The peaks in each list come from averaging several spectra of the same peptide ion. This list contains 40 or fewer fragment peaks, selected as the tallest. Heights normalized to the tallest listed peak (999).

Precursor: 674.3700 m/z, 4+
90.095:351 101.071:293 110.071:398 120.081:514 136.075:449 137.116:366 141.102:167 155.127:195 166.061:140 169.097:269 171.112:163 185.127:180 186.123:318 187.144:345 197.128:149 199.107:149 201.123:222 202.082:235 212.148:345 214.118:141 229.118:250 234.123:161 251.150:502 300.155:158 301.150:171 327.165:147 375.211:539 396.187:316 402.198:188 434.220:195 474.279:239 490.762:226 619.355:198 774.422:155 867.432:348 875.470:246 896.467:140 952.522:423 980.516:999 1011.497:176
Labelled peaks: b8 = 980.516, y3 = 375.211, b2 = 251.150, immonium Y = 136.075, a8 = 952.522, immonium H = 110.071, y1-H2O = 137.116, b7 = 867.432, y2 = 212.148, internal NV-CO = 186.123, immonium Q = 101.071, y8 = 875.470, y4 = 474.279, internal SN = 202.082, b8++ = 490.762, b7++ = 434.220, y1 = 155.127, internal TSNV = 402.198, internal AI = 185.127, internal SNV = 301.150, internal PT-CO = 171.112, internal DAI = 300.155, y7 = 774.422, internal PT = 199.107, internal PTQ = 327.165, internal NV = 214.118
Match: LHTYR(+10)DAIPTQSVLTITSNVVYGK(+8)
Estimated confidence: very likely
Alternatives: none
Formula: C108[13C]12H194N26[15N]6O37
Theoretical neutral mass: 2693.4507 Da
Protein: Formate acetyltransferase 1 (pflB, P09373)
Residues: 592-615
Protein's organism: Escherichia coli
Residues the ladder does not order: L1-H2, T3-A7, P9-I16, S18-V20

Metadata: The sample was prepared from Escherichia coli. Fragmentation used: HCD.